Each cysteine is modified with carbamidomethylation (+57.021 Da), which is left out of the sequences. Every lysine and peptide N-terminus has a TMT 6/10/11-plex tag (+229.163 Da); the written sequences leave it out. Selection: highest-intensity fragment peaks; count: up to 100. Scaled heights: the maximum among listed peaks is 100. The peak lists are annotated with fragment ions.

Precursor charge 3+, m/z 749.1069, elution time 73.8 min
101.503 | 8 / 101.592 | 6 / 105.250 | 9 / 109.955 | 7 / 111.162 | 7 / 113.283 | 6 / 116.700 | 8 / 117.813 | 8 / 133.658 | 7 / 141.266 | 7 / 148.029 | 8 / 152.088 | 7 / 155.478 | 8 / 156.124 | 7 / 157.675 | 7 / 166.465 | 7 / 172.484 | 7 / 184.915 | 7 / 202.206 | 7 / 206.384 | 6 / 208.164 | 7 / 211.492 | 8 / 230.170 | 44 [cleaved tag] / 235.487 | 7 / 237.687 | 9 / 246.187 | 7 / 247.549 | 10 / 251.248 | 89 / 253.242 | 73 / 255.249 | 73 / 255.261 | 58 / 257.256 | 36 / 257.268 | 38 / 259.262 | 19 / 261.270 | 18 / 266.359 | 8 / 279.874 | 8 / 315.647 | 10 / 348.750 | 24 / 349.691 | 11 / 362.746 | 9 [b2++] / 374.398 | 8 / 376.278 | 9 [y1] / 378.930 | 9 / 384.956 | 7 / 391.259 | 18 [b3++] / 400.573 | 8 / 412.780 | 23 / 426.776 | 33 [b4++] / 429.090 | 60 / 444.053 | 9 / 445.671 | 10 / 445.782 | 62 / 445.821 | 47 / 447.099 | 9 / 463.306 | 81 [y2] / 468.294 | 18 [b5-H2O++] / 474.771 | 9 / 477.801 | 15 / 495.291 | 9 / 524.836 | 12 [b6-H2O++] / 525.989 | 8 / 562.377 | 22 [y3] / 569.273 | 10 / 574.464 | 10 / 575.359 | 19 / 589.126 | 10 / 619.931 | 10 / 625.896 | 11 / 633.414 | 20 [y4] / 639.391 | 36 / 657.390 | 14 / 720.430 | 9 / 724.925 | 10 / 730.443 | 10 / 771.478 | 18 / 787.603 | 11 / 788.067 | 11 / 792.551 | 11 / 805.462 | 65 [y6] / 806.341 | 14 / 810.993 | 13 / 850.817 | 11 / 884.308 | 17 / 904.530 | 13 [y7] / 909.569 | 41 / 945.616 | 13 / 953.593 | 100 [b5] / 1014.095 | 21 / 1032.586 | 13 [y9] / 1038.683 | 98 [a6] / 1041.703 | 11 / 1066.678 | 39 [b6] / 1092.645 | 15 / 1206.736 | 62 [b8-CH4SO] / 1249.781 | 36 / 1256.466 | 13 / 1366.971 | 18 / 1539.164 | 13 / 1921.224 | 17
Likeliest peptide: KHGATIM[Oxidation]GAVGDAVSK 0.99
Modified residues: oxidation on M7
Intensity explained: 32%
Bond coverage: 12 of 15
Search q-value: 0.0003
Protein: Hemoglobin subunit alpha-A (A0A3Q2D3G2)
Residues: 59-74
Measured neutral mass: 2244.299 Da
Order not shown by the fragments: K1-H2, G8-A9, G11-D12

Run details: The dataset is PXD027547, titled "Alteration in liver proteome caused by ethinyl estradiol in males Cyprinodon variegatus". This sample is of Cyprinodon variegatus origin. Experimental condition: run type: fraction series; material: liver; sex: male; TMT mix: 5 ethinyl estradiol 100 ng/L pools and 5 solvent control (DMSO) pools; time: 7 days exposure. Protease: trypsin. Mass spectrometer: LTQ Orbitrap Elite.